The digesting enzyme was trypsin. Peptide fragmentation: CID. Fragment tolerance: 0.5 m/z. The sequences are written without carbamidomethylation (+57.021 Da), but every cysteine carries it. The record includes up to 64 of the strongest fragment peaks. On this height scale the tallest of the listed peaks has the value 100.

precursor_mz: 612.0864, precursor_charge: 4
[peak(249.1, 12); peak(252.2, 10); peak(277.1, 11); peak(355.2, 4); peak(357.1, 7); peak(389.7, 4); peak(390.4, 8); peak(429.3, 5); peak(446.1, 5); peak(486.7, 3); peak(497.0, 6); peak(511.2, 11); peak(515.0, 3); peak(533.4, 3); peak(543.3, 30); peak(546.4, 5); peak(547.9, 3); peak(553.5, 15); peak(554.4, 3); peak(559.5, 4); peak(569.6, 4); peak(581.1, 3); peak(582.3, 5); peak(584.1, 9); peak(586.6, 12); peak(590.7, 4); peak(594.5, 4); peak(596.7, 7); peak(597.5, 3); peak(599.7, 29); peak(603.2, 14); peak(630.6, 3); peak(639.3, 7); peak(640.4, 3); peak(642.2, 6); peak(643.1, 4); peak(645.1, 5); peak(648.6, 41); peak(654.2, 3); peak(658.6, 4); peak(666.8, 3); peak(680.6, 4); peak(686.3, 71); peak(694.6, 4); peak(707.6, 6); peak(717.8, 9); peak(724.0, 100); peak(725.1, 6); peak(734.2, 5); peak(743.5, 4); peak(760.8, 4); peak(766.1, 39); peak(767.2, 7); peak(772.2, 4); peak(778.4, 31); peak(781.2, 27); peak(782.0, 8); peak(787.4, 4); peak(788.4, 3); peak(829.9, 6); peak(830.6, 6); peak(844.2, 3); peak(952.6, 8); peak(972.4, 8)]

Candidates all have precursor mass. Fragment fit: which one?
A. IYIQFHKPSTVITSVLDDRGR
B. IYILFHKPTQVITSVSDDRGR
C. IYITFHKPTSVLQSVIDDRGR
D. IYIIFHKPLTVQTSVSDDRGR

Pick B, IYILFHKPTQVITSVSDDRGR. b and y ions matched: 12 for A, 21 for B, 13 for C and 19 for D.

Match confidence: firm
Assignments: 249.1 a2; 252.2 y4++ or b4++; 277.1 b2; 390.4 b3; 511.2 y14+++; 553.5 y10++; 599.7 y16+++; 603.2 y11++; 648.6 y17+++ or b17+++; 686.3 y18+++; 717.8 y13++ or y19-H2O+++; 724.0 y19+++; 766.1 y14++; 778.4 b13++ or y20+++; 829.9 y15++; 972.4 y17++ or b17++